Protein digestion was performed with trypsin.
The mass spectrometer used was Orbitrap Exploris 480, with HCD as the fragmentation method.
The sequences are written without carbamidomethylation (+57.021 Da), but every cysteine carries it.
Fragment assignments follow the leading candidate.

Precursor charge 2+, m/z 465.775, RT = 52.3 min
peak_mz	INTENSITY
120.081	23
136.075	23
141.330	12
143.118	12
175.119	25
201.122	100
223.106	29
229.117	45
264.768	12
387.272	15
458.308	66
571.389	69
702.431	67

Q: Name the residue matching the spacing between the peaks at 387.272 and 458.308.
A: A gap of 71.036 fits alanine (A), residue mass 71.037.

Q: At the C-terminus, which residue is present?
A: Arginine, R.

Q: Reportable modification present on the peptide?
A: No, none.

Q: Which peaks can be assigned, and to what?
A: y1 +R at 175.119 | y3 +LV at 387.272 | y4 +A at 458.308 | y5 +L at 571.389 | y6 +M at 702.431 | b2 +DL at 229.117 | a2 at 201.122

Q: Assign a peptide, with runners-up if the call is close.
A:
1. DLMLALVR - very strong

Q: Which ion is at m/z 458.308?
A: Assignment for m/z 458.308: y4, i.e. the last 4 residues (ALVR), charge 1+.

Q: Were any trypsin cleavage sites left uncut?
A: The peptide contains none.

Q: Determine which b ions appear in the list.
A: b2.